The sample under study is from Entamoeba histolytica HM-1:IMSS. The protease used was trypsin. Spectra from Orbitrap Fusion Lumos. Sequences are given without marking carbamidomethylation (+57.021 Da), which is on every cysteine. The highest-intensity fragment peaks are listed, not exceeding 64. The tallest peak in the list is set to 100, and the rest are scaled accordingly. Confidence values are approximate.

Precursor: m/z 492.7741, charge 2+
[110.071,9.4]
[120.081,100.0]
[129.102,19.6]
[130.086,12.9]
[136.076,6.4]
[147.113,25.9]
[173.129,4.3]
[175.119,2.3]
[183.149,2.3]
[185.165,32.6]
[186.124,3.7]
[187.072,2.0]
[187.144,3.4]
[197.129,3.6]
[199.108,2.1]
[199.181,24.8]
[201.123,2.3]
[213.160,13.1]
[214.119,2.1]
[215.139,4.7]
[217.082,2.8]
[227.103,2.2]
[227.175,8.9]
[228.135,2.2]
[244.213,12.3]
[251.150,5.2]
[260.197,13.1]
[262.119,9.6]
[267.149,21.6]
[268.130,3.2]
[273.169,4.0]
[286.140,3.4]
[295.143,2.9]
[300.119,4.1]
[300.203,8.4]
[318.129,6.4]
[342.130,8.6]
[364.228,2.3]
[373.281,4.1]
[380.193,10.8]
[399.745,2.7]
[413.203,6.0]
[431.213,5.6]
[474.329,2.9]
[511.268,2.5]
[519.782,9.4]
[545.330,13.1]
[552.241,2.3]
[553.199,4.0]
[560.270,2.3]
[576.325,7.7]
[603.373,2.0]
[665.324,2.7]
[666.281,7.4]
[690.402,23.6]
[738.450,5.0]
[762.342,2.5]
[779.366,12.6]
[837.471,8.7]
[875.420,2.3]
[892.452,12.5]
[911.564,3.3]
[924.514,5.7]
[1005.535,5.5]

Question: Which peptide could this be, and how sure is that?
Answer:
  FFSETLIK	0.99

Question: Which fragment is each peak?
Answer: 147.113 y1 | 260.197 y2 | 373.281 y3 | 474.329 y4 | 603.373 y5 | 690.402 y6 | 837.471 y7 | 295.143 b2 | 129.102 y1-H2O | 130.086 y1-NH3 | 267.149 a2 | 300.119 SET-H2O internal | 318.129 SET internal | 431.213 SETL internal | 120.081 Imm-F